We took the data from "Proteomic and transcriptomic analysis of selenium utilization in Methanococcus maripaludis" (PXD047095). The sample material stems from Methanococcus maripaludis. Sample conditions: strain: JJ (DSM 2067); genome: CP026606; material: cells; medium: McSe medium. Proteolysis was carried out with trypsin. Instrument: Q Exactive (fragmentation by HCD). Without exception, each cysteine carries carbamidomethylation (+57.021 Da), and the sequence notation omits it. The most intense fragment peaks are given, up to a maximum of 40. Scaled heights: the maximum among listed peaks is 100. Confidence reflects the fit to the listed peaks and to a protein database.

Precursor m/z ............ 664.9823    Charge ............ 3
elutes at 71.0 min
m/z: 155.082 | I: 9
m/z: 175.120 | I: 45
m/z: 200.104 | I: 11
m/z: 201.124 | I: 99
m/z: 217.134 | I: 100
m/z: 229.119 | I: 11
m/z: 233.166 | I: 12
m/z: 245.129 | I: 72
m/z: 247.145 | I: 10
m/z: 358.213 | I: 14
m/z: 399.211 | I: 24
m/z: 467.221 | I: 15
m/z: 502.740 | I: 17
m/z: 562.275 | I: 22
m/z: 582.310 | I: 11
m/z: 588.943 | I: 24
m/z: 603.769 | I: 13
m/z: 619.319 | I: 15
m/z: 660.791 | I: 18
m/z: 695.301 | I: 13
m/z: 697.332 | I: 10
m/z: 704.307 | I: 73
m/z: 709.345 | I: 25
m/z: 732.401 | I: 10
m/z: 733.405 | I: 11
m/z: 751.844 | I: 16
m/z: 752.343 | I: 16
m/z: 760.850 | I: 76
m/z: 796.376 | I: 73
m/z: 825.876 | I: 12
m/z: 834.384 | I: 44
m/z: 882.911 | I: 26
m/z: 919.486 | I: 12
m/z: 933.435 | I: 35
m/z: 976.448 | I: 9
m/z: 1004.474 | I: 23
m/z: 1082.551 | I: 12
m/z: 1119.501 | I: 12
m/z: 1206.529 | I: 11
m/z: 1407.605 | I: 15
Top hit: DLPFLSNSDAHSFYSHR - confident
Modified residues: none | Monoisotopic mass: 1991.9126 Da | Matched intensity: 88% | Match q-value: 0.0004 | Observed mass: 1991.925 Da | Residues the ladder does not order: D1-L2, S15-H16
Peak identities: 175.120 y(1); 201.124 a(2); 217.134 internal PF-CO; 229.119 b(2); 245.129 internal PF; 358.213 internal LPF; 399.211 y(3); 467.221 y(7)²⁺; 502.740 y(8)²⁺; 562.275 y(4); 588.943 y(15)³⁺; 603.769 y(10)²⁺; 660.791 y(11)²⁺; 695.301 y(12)-H2O²⁺; 704.307 y(12)²⁺; 709.345 y(5); 751.844 y(13)-H2O²⁺; 752.343 y(13)-NH3²⁺; 760.850 y(13)²⁺; 796.376 y(6); 825.876 y(14)-NH3²⁺; 834.384 y(14)²⁺; 882.911 y(15)²⁺; 933.435 y(7); 1004.474 y(8); 1119.501 y(9); 1206.529 y(10); 1407.605 y(12)